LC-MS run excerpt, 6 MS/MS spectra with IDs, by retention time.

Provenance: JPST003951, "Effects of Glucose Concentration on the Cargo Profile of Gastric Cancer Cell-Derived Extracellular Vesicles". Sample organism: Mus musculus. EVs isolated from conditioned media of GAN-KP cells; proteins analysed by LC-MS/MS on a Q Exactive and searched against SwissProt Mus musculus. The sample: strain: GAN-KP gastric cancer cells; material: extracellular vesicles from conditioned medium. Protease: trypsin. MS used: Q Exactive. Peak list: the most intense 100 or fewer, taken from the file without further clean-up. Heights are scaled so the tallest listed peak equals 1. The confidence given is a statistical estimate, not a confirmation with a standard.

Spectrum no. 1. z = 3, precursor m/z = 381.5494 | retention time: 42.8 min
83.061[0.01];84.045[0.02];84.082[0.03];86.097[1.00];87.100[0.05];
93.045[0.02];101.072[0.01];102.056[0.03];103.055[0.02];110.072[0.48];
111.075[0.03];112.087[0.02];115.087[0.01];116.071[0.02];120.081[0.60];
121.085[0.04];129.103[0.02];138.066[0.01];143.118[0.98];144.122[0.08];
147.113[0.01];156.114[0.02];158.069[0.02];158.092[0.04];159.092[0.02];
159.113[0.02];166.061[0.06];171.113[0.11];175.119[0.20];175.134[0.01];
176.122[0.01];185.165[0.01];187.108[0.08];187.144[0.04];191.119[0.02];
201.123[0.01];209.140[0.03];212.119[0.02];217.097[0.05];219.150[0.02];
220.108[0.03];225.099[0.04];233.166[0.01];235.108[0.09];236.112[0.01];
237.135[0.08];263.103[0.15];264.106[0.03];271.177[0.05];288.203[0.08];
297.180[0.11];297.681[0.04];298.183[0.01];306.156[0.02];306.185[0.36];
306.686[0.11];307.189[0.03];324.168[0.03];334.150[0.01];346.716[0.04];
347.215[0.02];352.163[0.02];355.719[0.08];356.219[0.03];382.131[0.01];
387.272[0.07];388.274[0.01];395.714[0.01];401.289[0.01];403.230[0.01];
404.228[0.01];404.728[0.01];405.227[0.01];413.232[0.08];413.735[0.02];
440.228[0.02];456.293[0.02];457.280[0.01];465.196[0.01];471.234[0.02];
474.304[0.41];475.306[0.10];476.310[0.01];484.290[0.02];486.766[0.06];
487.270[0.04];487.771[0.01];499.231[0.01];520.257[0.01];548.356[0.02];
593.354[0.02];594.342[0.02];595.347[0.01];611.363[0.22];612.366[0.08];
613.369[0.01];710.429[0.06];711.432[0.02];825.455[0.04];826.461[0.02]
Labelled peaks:
* 175.119 = y1
* 288.203 = y2
* 387.272 = y3
* 474.304 = y4
* 611.363 = y5
* 306.185 = y5++
* 710.429 = y6
* 355.719 = y6++
* 825.455 = y7
* 413.232 = y7++
* 486.766 = y8++
* 171.113 = b2
* 158.092 = y1-NH3
* 271.177 = y2-NH3
* 456.293 = y4-H2O
* 457.280 = y4-NH3
* 593.354 = y5-H2O
* 594.342 = y5-NH3
* 297.180 = y5-H2O++
* 346.716 = y6-H2O++
* 404.228 = y7-H2O++
* 143.118 = a2
* 159.113 = int(SV-CO)
* 187.108 = int(SV)
* 209.140 = int(VH-CO)
* 225.099 = int(HS)
* 235.108 = int(FD-CO)
* 237.135 = int(VH)
* 263.103 = int(FD)
* 306.156 = int(VHS-H2O)
* 324.168 = int(VHS)
* 352.163 = int(DVH)
* 499.231 = int(FDVH)
* 86.097 = L/I immonium
* 110.072 = H immonium
* 112.087 = R-NH3 immonium
* 120.081 = F immonium
* 87.100 = L/I immonium isotope
* 111.075 = H immonium isotope
* 121.085 = F immonium isotope
* 144.122 = a2 isotope
* 176.122 = y1 isotope
* 236.112 = int(FD-CO) isotope
* 264.106 = int(FD) isotope
* 297.681 = y5-H2O++ isotope
* 298.183 = y5-H2O++ 2nd isotope
* 306.686 = y5++ isotope
* 307.189 = y5++ 2nd isotope
* 347.215 = y6-H2O++ isotope
* 356.219 = y6++ isotope
* 388.274 = y3 isotope
* 404.728 = y7-H2O++ isotope
* 405.227 = y7-H2O++ 2nd isotope
* 413.735 = y7++ isotope
* 475.306 = y4 isotope
* 476.310 = y4 2nd isotope
* 487.270 = y8++ isotope
* 487.771 = y8++ 2nd isotope
* 595.347 = y5-NH3 isotope
* 612.366 = y5 isotope
* 613.369 = y5 2nd isotope
* 711.432 = y6 isotope
* 826.461 = y7 isotope
Interpretation: GLFDVHSVLR
Assignment confidence: firm, 99%
Protein match: CD276 antigen (Cd276, Q8VE98)
Order taken from the database: G1-L2

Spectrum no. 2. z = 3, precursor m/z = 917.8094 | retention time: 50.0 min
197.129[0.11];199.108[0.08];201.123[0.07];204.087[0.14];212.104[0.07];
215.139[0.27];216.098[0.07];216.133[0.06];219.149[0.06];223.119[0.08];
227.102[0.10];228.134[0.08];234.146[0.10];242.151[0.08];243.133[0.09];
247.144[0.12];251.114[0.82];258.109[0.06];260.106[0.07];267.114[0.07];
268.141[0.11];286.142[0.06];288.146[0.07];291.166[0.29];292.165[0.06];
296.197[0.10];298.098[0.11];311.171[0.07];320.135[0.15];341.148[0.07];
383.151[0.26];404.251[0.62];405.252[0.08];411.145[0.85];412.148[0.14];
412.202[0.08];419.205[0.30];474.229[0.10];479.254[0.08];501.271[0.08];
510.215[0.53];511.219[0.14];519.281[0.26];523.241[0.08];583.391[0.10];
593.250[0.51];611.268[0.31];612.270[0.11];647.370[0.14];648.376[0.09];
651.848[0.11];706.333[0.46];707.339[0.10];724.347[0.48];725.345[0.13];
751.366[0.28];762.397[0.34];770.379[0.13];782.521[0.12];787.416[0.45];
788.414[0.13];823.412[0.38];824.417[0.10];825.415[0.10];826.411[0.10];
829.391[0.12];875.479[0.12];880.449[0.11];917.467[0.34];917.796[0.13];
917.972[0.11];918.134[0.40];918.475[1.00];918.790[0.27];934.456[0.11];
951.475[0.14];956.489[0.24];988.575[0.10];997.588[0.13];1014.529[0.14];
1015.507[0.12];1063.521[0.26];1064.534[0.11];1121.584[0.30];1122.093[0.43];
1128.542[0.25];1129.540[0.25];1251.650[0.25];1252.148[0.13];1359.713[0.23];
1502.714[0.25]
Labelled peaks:
* 234.146 = y2
* 291.166 = y3
* 404.251 = y4
* 519.281 = y5
* 647.370 = y6
* 762.397 = y7
* 875.479 = y8
* 988.575 = y9
* 751.366 = y13++
* 1014.529 = y18++
* 1121.584 = y20++
* 251.114 = b2
* 411.145 = b3
* 510.215 = b4
* 611.268 = b5
* 724.347 = b6
* 823.412 = b7
* 951.475 = b8
* 216.133 = y2-H2O
* 501.271 = y5-H2O
* 956.489 = y17-NH3++
* 593.250 = b5-H2O
* 706.333 = b6-H2O
* 934.456 = b8-NH3
* 223.119 = a2
* 383.151 = a3
* 917.796 = p+++
* 197.129 = int(TL-H2O)
* 201.123 = int(VT)
* 215.139 = int(TL)
* 228.134 = int(VQ)
* 242.151 = int(QL)
* 260.106 = int(C[+57.0215]V)
* 286.142 = int(DIG)
* 298.098 = int(HC[+57.0215])
* 405.252 = y4 isotope
* 412.148 = b3 isotope
* 511.219 = b4 isotope
* 612.270 = b5 isotope
* 648.376 = y6 isotope
* 707.339 = b6-H2O isotope
* 725.345 = b6 isotope
* 824.417 = b7 isotope
* 825.415 = b7 2nd isotope
* 918.134 = p+++ isotope
* 918.475 = p+++ 2nd isotope
* 1122.093 = y20++ isotope
Interpretation: [+42.0106]-AHC[+57.0215]VTLVQLSVSC[+57.0215]EHLIDKDIGSK
Assignment confidence: good, 90%
Protein match: Copine-1 (Cpne1, Q8C166)
Order taken from the database: A1-H2, L9-V11, S12-H15, S23-K24

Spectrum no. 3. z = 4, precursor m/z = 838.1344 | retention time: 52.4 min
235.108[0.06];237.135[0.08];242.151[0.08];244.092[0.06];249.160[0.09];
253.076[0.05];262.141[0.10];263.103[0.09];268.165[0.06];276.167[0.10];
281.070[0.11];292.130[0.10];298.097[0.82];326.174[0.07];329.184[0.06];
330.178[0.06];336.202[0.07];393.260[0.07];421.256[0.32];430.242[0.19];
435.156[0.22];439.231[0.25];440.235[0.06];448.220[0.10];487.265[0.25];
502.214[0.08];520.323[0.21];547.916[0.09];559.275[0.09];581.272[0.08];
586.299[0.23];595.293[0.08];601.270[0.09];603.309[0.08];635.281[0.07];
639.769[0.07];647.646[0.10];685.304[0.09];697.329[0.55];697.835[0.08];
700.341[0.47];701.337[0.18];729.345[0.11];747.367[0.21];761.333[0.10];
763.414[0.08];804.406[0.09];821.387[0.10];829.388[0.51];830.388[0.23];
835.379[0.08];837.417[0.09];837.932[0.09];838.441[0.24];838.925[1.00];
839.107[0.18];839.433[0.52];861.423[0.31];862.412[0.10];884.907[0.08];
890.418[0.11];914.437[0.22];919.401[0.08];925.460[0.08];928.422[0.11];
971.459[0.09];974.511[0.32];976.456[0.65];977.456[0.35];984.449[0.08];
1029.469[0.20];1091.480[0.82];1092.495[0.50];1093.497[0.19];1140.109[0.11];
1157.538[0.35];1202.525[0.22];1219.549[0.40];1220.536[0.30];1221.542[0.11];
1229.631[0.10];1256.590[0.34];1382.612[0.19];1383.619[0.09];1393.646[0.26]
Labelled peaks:
* 276.167 = y2
* 439.231 = y3
* 586.299 = y4
* 700.341 = y5
* 829.388 = y6
* 976.456 = y7
* 1091.480 = y8
* 1219.549 = y9
* 1382.612 = y10
* 298.097 = b2
* 435.156 = b3
* 639.769 = b10++
* 761.333 = b12++
* 984.449 = b16++
* 1202.525 = y9-NH3
* 601.270 = y9-H2O++
* 502.214 = b8-H2O++
* 919.401 = b15-NH3++
* 235.108 = int(DF-CO)
* 244.092 = int(QD)
* 263.103 = int(DF)
* 292.130 = int(YQ)
* 440.235 = y3 isotope
* 830.388 = y6 isotope
* 977.456 = y7 isotope
* 1383.619 = y10 isotope
Interpretation: C[+57.0215]HHATEREEQKDFVSLYQDFENFYTR
Assignment confidence: firm, 99%
Protein match: Serine palmitoyltransferase 2 (Sptlc2, P97363)
Order taken from the database: C1-H2, A4-Q10, K11-D12, F13-L16, T25-R26

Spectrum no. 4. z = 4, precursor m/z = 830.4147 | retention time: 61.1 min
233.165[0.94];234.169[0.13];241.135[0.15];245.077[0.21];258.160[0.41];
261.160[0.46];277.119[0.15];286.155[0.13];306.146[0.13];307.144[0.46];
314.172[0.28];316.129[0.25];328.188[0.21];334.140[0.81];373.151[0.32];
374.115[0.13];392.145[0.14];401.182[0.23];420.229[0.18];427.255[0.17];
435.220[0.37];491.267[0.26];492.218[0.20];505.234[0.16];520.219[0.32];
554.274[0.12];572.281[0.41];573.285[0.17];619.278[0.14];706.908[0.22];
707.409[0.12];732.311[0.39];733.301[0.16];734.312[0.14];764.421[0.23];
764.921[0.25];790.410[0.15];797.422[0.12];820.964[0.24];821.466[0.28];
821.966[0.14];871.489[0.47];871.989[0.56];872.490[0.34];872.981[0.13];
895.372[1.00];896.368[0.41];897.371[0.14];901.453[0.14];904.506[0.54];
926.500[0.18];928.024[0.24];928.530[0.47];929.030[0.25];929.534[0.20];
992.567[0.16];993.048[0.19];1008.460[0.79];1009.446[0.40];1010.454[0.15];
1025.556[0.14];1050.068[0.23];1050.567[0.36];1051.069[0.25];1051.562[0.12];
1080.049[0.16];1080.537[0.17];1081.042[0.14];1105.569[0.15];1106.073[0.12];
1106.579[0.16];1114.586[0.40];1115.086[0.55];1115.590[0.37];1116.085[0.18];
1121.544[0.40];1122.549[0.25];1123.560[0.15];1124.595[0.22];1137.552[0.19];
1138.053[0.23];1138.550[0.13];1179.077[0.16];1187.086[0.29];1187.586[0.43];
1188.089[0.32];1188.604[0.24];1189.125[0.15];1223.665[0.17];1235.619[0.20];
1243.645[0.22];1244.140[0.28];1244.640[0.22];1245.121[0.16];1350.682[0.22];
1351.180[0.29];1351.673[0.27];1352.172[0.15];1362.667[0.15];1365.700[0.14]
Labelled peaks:
* 435.220 = y4
* 572.281 = y5
* 732.311 = y6
* 895.372 = y7
* 1008.460 = y8
* 1121.544 = y9
* 1080.049 = y18++
* 1137.552 = y19++
* 1187.086 = y20++
* 1350.682 = y23++
* 334.140 = b3
* 520.219 = b4
* 554.274 = y5-H2O
* 316.129 = b3-H2O
* 306.146 = a3
* 314.172 = int(VDV)
* 328.188 = int(DVI)
* 373.151 = int(GEW)
* 401.182 = int(WVD)
* 427.255 = int(VDVI)
* 573.285 = y5 isotope
* 896.368 = y7 isotope
* 897.371 = y7 2nd isotope
* 1122.549 = y9 isotope
* 1123.560 = y9 2nd isotope
* 1138.053 = y19++ isotope
* 1138.550 = y19++ 2nd isotope
* 1187.586 = y20++ isotope
* 1188.089 = y20++ 2nd isotope
* 1351.180 = y23++ isotope
* 1351.673 = y23++ 2nd isotope
* 1352.172 = y23++ 3rd isotope
Interpretation: FGEWVDVIVDDRLPTVNNQLIYC[+57.0215]HSNSK
Assignment confidence: firm, 99%
Protein match: Calpain-5 (Capn5, O08688)
Order taken from the database: F1-E3, D6-I8, D11-Q19, S25-K28

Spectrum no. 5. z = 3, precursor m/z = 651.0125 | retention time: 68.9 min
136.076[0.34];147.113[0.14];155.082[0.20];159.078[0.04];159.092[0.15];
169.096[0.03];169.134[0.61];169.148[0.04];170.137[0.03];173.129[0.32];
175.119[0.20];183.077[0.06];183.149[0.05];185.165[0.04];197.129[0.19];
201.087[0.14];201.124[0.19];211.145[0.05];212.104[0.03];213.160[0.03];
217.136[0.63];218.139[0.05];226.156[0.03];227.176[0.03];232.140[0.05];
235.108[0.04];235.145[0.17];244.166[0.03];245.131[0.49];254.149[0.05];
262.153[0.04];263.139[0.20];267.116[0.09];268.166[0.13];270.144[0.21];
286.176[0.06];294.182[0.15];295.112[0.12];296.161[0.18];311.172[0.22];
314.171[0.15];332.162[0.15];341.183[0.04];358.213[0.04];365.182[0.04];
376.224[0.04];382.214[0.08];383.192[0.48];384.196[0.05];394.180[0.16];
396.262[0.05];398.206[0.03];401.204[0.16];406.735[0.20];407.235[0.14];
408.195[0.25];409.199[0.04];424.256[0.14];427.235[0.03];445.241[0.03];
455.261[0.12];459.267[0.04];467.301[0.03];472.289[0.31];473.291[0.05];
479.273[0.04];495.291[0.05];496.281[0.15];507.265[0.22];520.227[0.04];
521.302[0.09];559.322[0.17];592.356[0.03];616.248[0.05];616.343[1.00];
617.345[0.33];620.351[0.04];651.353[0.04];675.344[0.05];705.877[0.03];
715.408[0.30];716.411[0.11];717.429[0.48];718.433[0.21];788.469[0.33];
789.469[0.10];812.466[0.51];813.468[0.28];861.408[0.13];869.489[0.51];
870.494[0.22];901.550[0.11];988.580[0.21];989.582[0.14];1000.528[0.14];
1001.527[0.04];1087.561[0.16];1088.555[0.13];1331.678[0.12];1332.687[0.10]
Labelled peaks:
* 175.119 = y1
* 262.153 = y2
* 472.289 = y4
* 559.322 = y5
* 616.343 = y6
* 715.408 = y7
* 358.213 = y7++
* 812.466 = y8
* 406.735 = y8++
* 869.489 = y9
* 1000.528 = y10
* 1087.561 = y11
* 1331.678 = y13
* 245.131 = b2
* 408.195 = b3
* 507.265 = b4
* 620.351 = b5
* 455.261 = y4-NH3
* 217.136 = a2
* 479.273 = a4
* 592.356 = a5
* 155.082 = int(GP)
* 169.134 = int(PV-CO)
* 173.129 = int(LS-CO)
* 183.149 = int(LP-CO)
* 185.165 = int(VL-CO)
* 197.129 = int(PV)
* 201.124 = int(LS)
* 211.145 = int(LP)
* 213.160 = int(VL)
* 235.108 = int(FS)
* 235.145 = int(YV-CO)
* 254.149 = int(GPV)
* 263.139 = int(YV)
* 267.116 = int(MY-CO)
* 295.112 = int(MY)
* 311.172 = int(GPVG)
* 332.162 = int(PFS)
* 341.183 = int(PVGS)
* 376.224 = int(YVL)
* 394.180 = int(MYV)
* 520.227 = int(PFSMG)
* 136.076 = Y immonium
* 170.137 = int(PV-CO) isotope
* 218.139 = a2 isotope
* 407.235 = y8++ isotope
* 409.199 = b3 isotope
* 473.291 = y4 isotope
* 617.345 = y6 isotope
* 716.411 = y7 isotope
* 813.468 = y8 isotope
* 870.494 = y9 isotope
* 1001.527 = y10 isotope
* 1088.555 = y11 isotope
* 1332.687 = y13 isotope
Interpretation: IMYVLPFSMGPVGSPLSR
Assignment confidence: firm, 99%
Protein match: Phosphoenolpyruvate carboxykinase [GTP], mitochondrial (Pck2, Q8BH04)
Order taken from the database: I1-M2, P6-F7, P15-L16

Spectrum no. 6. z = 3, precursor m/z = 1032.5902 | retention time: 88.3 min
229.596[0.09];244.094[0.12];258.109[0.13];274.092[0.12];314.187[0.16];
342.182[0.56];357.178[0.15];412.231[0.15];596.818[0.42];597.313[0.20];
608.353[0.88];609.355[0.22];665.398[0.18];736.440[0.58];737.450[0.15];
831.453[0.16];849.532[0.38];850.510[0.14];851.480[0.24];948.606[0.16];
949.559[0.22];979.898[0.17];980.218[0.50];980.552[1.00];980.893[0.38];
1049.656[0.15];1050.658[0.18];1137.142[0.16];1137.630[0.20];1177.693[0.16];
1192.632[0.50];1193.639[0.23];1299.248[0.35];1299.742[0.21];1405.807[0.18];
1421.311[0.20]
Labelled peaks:
* 412.231 = y3
* 608.353 = y5
* 736.440 = y6
* 849.532 = y7
* 948.606 = y8
* 1049.656 = y9
* 1177.693 = y10
* 1405.807 = y12
* 1137.142 = y20++
* 979.898 = y26+++
* 597.313 = b6
* 342.182 = int(PPF)
* 357.178 = int(QDL)
* 665.398 = int(PPFPLI)
* 609.355 = y5 isotope
* 737.450 = y6 isotope
* 1050.658 = y9 isotope
Interpretation: ASPPFPLIANVQDLVQEVQTVLKPVHQK
Assignment confidence: good, 90%
Protein match: Protein PALS1 (Pals1, Q9JLB2)
Order taken from the database: A1-S2, P3-P6, A9-Q16, E17-V18, P24-V25, H26-K28